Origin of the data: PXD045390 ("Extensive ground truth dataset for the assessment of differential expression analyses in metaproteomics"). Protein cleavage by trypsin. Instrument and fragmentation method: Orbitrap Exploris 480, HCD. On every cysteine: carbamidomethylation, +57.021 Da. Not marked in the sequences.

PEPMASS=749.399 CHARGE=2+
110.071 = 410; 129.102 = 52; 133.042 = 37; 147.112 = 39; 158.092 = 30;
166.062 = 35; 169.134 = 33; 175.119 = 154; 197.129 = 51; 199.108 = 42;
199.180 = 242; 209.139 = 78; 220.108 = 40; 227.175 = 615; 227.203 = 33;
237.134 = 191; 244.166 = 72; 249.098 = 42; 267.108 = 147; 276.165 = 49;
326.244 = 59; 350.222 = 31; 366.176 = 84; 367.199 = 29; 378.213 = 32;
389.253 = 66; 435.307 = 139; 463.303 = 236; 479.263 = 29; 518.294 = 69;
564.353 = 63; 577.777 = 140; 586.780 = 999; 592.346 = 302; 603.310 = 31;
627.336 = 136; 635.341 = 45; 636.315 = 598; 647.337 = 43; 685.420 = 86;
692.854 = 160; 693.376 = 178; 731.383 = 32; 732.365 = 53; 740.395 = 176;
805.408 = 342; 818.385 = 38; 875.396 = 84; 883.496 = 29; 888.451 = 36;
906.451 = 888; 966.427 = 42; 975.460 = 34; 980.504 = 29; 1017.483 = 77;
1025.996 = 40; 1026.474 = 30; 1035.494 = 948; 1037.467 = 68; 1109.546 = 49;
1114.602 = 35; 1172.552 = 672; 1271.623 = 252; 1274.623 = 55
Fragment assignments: 110.071 imm. H, 158.092 y1-NH3, 175.119 y1, 199.180 a2, 209.139 internal-VH-CO, 227.175 b2, 237.134 internal-VH, 249.098 internal-HE-H2O, 267.108 internal-HE, 276.165 y2, 326.244 b3, 366.176 internal-VHE, 389.253 y3, 435.307 a4, 463.303 b4, 479.263 internal-LVHE, 518.294 y4, 564.353 a5, 577.777 y10-H2O++, 586.780 y10++, 592.346 b5, 636.315 y11++, 647.337 y5, 692.854 y12++, 740.395 prec-H2O++, 805.408 y7, 906.451 y8, 980.504 b9, 1017.483 y9-H2O, 1035.494 y9, 1109.546 b10, 1172.552 y10, 1271.623 y11
Candidate: ILVHETGTEELTR
ID confidence: very high, 99%
PTMs: none; Elemental formula: C64H108N18O23; Calculated mass: 1496.7835 Da; Share of listed intensity explained: 84%